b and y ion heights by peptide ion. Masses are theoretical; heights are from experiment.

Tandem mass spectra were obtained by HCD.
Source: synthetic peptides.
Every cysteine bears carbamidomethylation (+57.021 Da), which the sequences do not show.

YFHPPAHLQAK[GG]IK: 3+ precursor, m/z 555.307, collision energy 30
147.1128 ... 70 [y1]
260.1969 ... 20 [y2]
311.1390 ... 20 [b2]
407.7609 ... 10 [y6²⁺]
425.7034 ... 50 [b7²⁺]
448.1979 ... 240 [b3]
476.2903 ... 30 [y7²⁺]
482.2454 ... 10 [b8²⁺]
502.3347 ... 20 [y3]
511.8089 ... 20 [y8²⁺]
560.3353 ... 110 [y9²⁺]
573.3719 ... 70 [y4]
608.8617 ... 999 [y10²⁺]
677.3911 ... 110 [y11²⁺]
701.4304 ... 60 [y5]
702.8622 ... 20 [b11²⁺]
713.3406 ... 30 [b6]
814.5145 ... 60 [y6]
850.3995 ... 40 [b7]
1022.6105 ... 20 [y8]
1119.6633 ... 30 [y9]

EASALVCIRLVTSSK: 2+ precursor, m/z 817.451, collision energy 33
147.1128 ... 280 [y1]
201.0870 ... 230 [b2]
234.1448 ... 360 [y2]
288.1190 ... 260 [b3]
321.1768 ... 310 [y3]
359.1561 ... 370 [b4]
422.2245 ... 430 [y4]
472.2402 ... 290 [b5]
521.2930 ... 90 [y5]
532.3000 ... 50 [y9²⁺]
571.3086 ... 80 [b6]
581.8343 ... 60 [y10²⁺]
634.3770 ... 70 [y6]
638.3763 ... 180 [y11²⁺]
673.8948 ... 90 [y12²⁺]
717.4109 ... 390 [y13²⁺]
752.9294 ... 150 [y14²⁺]
790.4781 ... 230 [y7]
903.5622 ... 270 [y8]
1000.5244 ... 60 [b9]
1063.5929 ... 919 [y9]
1113.6085 ... 130 [b10]
1162.6613 ... 999 [y10]
1212.6769 ... 250 [b11]
1275.7454 ... 390 [y11]
1313.7246 ... 80 [b12]
1346.7825 ... 150 [y12]
1400.7566 ... 100 [b13]
1433.8145 ... 160 [y13]
1487.7887 ... 60 [b14]

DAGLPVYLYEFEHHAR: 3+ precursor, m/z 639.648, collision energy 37
175.1190 ... 90 [y1]
187.0713 ... 679 [b2]
244.0928 ... 999 [b3]
246.1561 ... 100 [y2]
260.6406 ... 20 [y4²⁺]
357.1768 ... 50 [b4]
383.2150 ... 160 [y3]
398.6961 ... 30 [y6²⁺]
463.2174 ... 30 [y7²⁺]
520.2739 ... 270 [y4]
544.7490 ... 100 [y8²⁺]
601.2911 ... 60 [y9²⁺]
649.3165 ... 110 [y5]
682.8228 ... 110 [y10²⁺]
732.3569 ... 30 [y11²⁺]
780.8834 ... 50 [y12²⁺]
796.3849 ... 260 [y6]
925.4275 ... 280 [y7]
1088.4908 ... 430 [y8]
1201.5748 ... 210 [y9]
1364.6382 ... 220 [y10]
1463.7067 ... 30 [y11]

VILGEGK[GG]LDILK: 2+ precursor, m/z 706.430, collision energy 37
147.1128 ... 310 [y1]
213.1598 ... 999 [b2]
260.1969 ... 240 [y2]
326.2438 ... 30 [b3]
373.2809 ... 140 [y3]
383.2653 ... 30 [b4]
422.2686 ... 30 [y6²⁺]
450.7793 ... 40 [y7²⁺]
488.3079 ... 320 [y4]
515.3006 ... 60 [y8²⁺]
543.8113 ... 80 [y9²⁺]
601.3920 ... 360 [y5]
843.5298 ... 110 [y6]
900.5513 ... 500 [y7]
1029.5939 ... 180 [y8]
1039.5782 ... 20 [b9]
1086.6154 ... 949 [y9]
1199.6995 ... 689 [y10]
1312.7834 ... 20 [y11]